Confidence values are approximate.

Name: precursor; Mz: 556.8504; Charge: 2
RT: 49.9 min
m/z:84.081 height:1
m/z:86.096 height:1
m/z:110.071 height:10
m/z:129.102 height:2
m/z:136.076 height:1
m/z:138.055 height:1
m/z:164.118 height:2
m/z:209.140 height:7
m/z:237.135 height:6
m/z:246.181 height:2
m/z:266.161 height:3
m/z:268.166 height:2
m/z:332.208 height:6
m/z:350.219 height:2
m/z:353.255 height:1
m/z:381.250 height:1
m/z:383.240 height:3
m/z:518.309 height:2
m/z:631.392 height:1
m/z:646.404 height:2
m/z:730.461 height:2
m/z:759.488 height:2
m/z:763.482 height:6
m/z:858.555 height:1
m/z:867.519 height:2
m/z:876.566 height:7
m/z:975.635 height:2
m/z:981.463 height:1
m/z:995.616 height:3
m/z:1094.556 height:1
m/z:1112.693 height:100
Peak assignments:
mz,ion
246.18,y2 +KV
383.24,y3 +H
763.48,y7
876.57,y8 +L
975.64,y9 +V
237.14,b2 +HV
350.22,b3 +L
730.46,b7
867.52,b8 +H
995.62,b9 +K
332.21,b3-H2O
209.14,a2
1112.69,parent
268.17,internal-LPG
381.25,internal-LPGL
518.31,internal-PGLIH
646.40,internal-PGLIHK
84.08,Imm-K-NH3
86.10,Imm-L/I
110.07,Imm-H
Peptide candidates:
* HVLPGLIHKV	almost certain, 99%
Modifications: none; Chemical formula: C53H89N15O11; Calculated mass: 1111.6866 Da; Cleavages seen: 6 of 9; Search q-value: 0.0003; Protein's organism: Homo sapiens; Neutral mass: 1111.686 Da; Order taken from the database: P4-I7

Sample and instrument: Taxon: Homo sapiens. Sample conditions: run type: fraction series; strain: SK-N-MC expressing HLA-A*02:01; material: cells; health: Ewing sarcoma; treatment: untreated; extract: HLA class I peptides (bb7.2 immunoprecipitation); fraction: 1. Digestion enzyme: none used. Data acquired on Orbitrap Fusion.